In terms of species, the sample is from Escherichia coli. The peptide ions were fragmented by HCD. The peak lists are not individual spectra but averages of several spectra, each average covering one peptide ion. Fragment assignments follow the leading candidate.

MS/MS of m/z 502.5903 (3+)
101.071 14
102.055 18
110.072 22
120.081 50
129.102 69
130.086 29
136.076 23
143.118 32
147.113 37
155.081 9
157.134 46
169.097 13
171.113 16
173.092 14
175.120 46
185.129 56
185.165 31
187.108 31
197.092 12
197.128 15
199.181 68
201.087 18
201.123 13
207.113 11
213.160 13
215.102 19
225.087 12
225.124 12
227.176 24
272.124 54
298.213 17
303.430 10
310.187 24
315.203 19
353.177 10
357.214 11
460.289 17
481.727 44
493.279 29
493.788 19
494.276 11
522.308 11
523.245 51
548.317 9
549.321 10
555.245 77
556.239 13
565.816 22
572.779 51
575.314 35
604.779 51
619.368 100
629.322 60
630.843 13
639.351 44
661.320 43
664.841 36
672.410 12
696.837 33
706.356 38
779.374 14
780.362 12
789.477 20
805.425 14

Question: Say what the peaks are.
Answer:
175.120,y1 +R
353.177,y6^2
481.727,y9^2 +GAE
555.245,y10^2 +M(ox)
604.779,y11^2 +V
661.320,y12^2 +L
696.837,y13^2 +A
185.129,b2 +LA
298.213,b3 +L
523.245,y10-64^2
572.779,y11-64^2
629.322,y12-64^2
664.841,y13-64^2
157.134,a2
102.055,imm(E)

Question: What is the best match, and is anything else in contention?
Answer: LALVM(ox)GAEGEGMRR
Reliability: 98%

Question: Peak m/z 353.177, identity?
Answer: m/z 353.177 is y6^2: the last 6 residues (GEGMRR), charge 2+.

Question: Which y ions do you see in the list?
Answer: y1, y6, y9, y10, y11, y12 and y13.

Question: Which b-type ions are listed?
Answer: b2 and b3.

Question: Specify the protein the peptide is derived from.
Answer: 23S rRNA (guanosine-2'-O-)-methyltransferase RlmB (rlmB, P63177), residues 191 to 204.